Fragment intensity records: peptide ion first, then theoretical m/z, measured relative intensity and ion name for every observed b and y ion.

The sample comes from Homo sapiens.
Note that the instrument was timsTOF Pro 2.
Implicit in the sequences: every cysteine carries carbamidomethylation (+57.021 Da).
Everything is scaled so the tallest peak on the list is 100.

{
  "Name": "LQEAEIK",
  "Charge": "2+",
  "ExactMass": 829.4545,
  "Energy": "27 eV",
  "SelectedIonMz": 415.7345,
  "productMz": [242.150, 260.197, 371.193, 389.239, 442.230, 460.277, 571.272, 589.319, 684.356, 717.378],
  "y": [50, 76, 31, 67, 55, 51, 21, 100, 10, 84],
  "label": ["b2", "y2", "b3", "y3", "b4", "y4", "b5", "y5", "b6", "y6"]
}

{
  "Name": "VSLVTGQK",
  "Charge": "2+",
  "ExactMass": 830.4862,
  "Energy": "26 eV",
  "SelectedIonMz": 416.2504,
  "productMz": [275.171, 300.192, 332.193, 399.260, 433.241, 532.309, 645.393, 732.425],
  "y": [17, 30, 24, 19, 100, 56, 30, 27],
  "label": ["y2", "b3", "y3", "b4", "y4", "y5", "y6", "y7"]
}

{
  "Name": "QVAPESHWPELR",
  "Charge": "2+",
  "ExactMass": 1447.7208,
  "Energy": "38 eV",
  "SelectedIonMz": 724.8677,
  "productMz": [288.203, 299.171, 417.246, 514.298, 525.267, 612.299, 700.378, 837.437, 924.469, 1150.564, 1221.601],
  "y": [9, 66, 17, 83, 25, 60, 100, 30, 30, 35, 20],
  "label": ["y2", "b3", "y3", "y4", "b5", "b6", "y5", "y6", "y7", "y9", "y10"]
}

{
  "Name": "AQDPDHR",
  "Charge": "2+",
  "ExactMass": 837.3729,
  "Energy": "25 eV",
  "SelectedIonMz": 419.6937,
  "productMz": [312.178, 315.130, 412.183, 427.205, 524.258, 639.284, 767.343],
  "y": [76, 10, 13, 17, 100, 24, 15],
  "label": ["y2", "b3", "b4", "y3", "y4", "y5", "y6"]
}

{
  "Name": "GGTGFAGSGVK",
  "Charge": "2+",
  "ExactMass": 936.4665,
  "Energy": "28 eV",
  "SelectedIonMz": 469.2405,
  "productMz": [216.098, 273.119, 303.203, 390.235, 420.188, 447.256, 491.225, 518.293, 665.362, 722.383, 791.368, 823.431],
  "y": [6, 12, 12, 15, 3, 31, 6, 100, 23, 31, 8, 6],
  "label": ["b3", "b4", "y3", "y4", "b5", "y5", "b6", "y6", "y7", "y8", "b10", "y9"]
}

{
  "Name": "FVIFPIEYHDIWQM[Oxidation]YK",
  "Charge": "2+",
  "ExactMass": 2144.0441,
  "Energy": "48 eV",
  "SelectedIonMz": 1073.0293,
  "productMz": [247.144, 310.176, 360.228, 457.212, 507.297, 585.270, 604.349, 717.433, 771.349, 884.433, 999.460, 1009.539, 1136.519, 1638.762],
  "y": [37, 22, 100, 37, 24, 20, 23, 20, 20, 38, 9, 9, 40, 13],
  "label": ["b2", "y2", "b3", "y3", "b4", "y4", "b5", "b6", "y5", "y6", "y7", "b8", "y8", "y12"]
}

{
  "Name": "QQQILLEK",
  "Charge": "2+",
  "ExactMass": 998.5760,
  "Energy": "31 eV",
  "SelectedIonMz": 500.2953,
  "productMz": [257.124, 276.155, 385.183, 389.239, 498.267, 502.324, 611.351, 615.408, 724.435, 743.466, 853.478, 871.525],
  "y": [100, 34, 44, 28, 9, 83, 20, 64, 19, 59, 9, 9],
  "label": ["b2", "y2", "b3", "y3", "b4", "y4", "b5", "y5", "b6", "y6", "b7", "y7"]
}

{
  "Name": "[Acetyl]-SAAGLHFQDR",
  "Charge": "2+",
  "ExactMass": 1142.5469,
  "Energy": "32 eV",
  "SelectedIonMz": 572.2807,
  "productMz": [201.087, 272.124, 329.146, 442.230, 726.357, 854.416, 872.437, 943.474, 1014.512],
  "y": [32, 100, 25, 6, 15, 30, 57, 67, 7],
  "label": ["b2", "b3", "b4", "b5", "b7", "b8", "y7", "y8", "y9"]
}

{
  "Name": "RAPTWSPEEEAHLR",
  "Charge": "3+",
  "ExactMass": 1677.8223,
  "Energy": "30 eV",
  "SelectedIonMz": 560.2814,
  "productMz": [228.146, 288.203, 425.262, 426.246, 490.743, 496.299, 527.751, 534.259, 592.273, 612.325, 625.342, 699.357, 754.384, 796.410, 883.427, 925.453, 980.480, 1067.512],
  "y": [33, 29, 54, 70, 100, 21, 39, 25, 61, 49, 39, 61, 43, 29, 22, 41, 20, 34],
  "label": ["b2", "y2", "y3", "b4", "y8^2", "y4", "b9^2", "y9^2", "b10^2", "b5", "y5", "b6", "y6", "b7", "y7", "b8", "y8", "y9"]
}

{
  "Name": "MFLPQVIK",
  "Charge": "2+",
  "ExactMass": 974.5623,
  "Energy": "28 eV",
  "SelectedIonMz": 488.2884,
  "productMz": [260.197, 279.116, 359.265, 392.200, 487.324, 584.377, 697.461, 844.529],
  "y": [5, 23, 22, 14, 17, 100, 59, 14],
  "label": ["y2", "b2", "y3", "b3", "y4", "y5", "y6", "y7"]
}

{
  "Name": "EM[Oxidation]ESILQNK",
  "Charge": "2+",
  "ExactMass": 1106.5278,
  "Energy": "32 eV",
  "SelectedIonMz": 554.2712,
  "productMz": [261.156, 277.085, 389.214, 406.128, 493.160, 502.298, 606.244, 615.382, 702.414, 719.328, 831.457, 847.387],
  "y": [42, 33, 100, 18, 8, 48, 18, 45, 39, 8, 28, 22],
  "label": ["y2", "b2", "y3", "b3", "b4", "y4", "b5", "y5", "y6", "b6", "y7", "b7"]
}

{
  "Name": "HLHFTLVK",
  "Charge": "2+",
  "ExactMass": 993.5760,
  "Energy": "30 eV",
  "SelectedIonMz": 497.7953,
  "productMz": [246.181, 251.150, 359.265, 388.209, 460.313, 535.278, 607.381, 636.325, 744.440, 749.409, 848.478, 857.524],
  "y": [46, 100, 25, 27, 24, 25, 19, 48, 92, 56, 53, 25],
  "label": ["y2", "b2", "y3", "b3", "y4", "b4", "y5", "b5", "y6", "b6", "b7", "y7"]
}

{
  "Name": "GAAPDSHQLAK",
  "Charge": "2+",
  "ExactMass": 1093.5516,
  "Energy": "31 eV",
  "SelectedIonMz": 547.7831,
  "productMz": [331.234, 412.183, 459.293, 499.215, 596.352, 636.274, 683.383, 764.332, 798.410, 877.416, 895.463],
  "y": [62, 45, 55, 85, 45, 53, 100, 21, 64, 42, 94],
  "label": ["y3", "b5", "y4", "b6", "y5", "b7", "y6", "b8", "y7", "b9", "y8"]
}

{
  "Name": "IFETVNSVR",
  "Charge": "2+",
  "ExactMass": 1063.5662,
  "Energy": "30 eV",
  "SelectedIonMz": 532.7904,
  "productMz": [261.160, 274.187, 361.219, 390.202, 475.262, 491.250, 574.331, 675.378, 791.393, 804.421, 951.489],
  "y": [12, 10, 14, 10, 13, 6, 14, 32, 5, 100, 30],
  "label": ["b2", "y2", "y3", "b3", "y4", "b4", "y5", "y6", "b7", "y7", "y8"]
}